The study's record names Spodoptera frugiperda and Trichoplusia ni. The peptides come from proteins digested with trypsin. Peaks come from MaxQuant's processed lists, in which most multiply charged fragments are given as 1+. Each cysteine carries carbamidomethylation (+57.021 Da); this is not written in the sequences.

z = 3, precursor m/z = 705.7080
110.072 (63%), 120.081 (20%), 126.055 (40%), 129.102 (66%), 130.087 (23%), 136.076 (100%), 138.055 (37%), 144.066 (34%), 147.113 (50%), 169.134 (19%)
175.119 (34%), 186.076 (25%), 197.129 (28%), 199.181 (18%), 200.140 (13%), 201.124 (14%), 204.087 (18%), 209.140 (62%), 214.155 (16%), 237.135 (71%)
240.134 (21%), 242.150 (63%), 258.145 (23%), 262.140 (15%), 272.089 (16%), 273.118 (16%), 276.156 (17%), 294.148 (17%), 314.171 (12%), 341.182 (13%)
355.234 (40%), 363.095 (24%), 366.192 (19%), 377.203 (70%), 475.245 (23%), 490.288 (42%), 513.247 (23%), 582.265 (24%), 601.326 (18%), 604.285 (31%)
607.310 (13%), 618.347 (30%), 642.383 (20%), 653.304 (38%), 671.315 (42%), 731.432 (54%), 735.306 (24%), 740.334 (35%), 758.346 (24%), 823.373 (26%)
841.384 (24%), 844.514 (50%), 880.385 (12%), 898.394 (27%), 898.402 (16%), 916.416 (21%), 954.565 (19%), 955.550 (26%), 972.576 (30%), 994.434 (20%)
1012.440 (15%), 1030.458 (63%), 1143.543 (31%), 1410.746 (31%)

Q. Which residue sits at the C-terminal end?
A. That is lysine (K).

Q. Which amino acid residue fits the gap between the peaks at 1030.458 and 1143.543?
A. A residue mass of 113.084, that of leucine or isoleucine (L/I), matches the observed gap of 113.085.

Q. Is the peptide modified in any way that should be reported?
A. Nope.

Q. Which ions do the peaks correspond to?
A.
mz,ion
147.113,y(1)+ +K
276.156,y(2)+ +E
377.203,y(3)+ +T
490.288,y(4)+ +I
618.347,y(5)+ +Q
731.432,y(6)+ +L
844.514,y(7)+ +L
972.576,y(8)+ +Q
237.135,b(2)+ +HV
513.247,b(4)+ +FE
671.315,b(6)+ +SA
758.346,b(7)+ +S
916.416,b(9)+ +TG
1030.458,b(10)+ +N
1143.543,b(11)+ +I
129.102,y(1)-H2O+
130.087,y(1)-NH3+
258.145,y(2)-H2O+
954.565,y(8)-H2O+
955.550,y(8)-NH3+
366.192,b(3)-H2O+
582.265,b(5)-H2O+
653.304,b(6)-H2O+
740.334,b(7)-H2O+
841.384,b(8)-H2O+
898.402,b(9)-H2O+
1012.440,b(10)-H2O+
209.140,a(2)+
214.155,internal IQ-CO
242.150,internal IQ
273.118,internal TGN
355.234,internal IQL
110.072,immonium H
120.081,immonium F

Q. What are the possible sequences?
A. HVFESASTGNIQLLQITEK
Confidence: 99%

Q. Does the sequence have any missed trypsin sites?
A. No missed sites.

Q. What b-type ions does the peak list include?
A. b2, b4, b6, b7, b9, b10 and b11.